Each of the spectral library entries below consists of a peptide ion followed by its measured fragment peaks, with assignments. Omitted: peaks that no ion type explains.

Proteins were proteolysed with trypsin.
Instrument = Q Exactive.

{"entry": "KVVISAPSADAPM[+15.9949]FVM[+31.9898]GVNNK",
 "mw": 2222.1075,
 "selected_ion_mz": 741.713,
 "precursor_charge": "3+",
 "msms": [[238.118, 21, "int SAP-H2O"], [244.129, 19, "y2-NH3"], [256.130, 18, "int SAP"], [261.156, 29, "y2"], [327.240, 20, "b3"], [371.156, 100, "int PSAD"], [375.197, 39, "y3"], [392.162, 21, "int PM[+15.9949]F"], [440.324, 30, "b4"], [442.195, 51, "int PSADA"], [531.289, 43, "y5"], [560.777, 35, "y10-CH4SO++"], [592.777, 86, "y10++"], [598.393, 72, "b6"], [694.320, 68, "y6"], [793.389, 49, "y7"], [940.456, 82, "y8"], [968.545, 48, "b10"], [1039.584, 70, "b11"], [1087.500, 24, "y9"], [1120.546, 43, "y10-CH4SO"], [1184.547, 58, "y10"]]}
Match confidence: 85%
Close rivals: KVVISAPSADAP[+15.9949]MFVM[+31.9898]GVNNK (5%)